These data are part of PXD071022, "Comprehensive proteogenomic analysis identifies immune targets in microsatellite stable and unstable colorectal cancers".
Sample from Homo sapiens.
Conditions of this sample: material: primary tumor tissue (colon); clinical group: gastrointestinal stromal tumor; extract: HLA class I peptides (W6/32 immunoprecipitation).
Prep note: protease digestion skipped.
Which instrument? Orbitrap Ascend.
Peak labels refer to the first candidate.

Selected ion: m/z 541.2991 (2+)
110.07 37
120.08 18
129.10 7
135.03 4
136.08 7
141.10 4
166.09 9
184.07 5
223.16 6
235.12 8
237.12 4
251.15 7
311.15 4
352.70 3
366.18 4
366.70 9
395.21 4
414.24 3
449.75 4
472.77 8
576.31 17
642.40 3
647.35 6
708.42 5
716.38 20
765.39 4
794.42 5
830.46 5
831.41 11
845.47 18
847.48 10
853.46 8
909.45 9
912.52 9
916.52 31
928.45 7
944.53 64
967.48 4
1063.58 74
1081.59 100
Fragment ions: 110.07 (immonium H), 120.08 (immonium F), 166.09 (y1), 235.12 (b2), 237.12 (y2), 366.70 (b6^2), 414.24 (b7-H2O^2), 449.75 (b8-H2O^2), 472.77 (y8^2), 708.42 (PNRQVL internal), 830.46 (y7-NH3), 845.47 (b7), 847.48 (y7), 916.52 (b8), 944.53 (y8), 1081.59 (p)
Best candidate: HPNRQVLAF
Probability: 0.99
Molecular formula: C49H76N16O12
Monoisotopic mass: 1080.5829 Da
Error: +0.7 ppm
Bonds covered: 5 of 8
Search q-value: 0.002
Species: Homo sapiens
Precursor neutral mass: 1080.584 Da
Order not fixed by the main ion series: N3-V6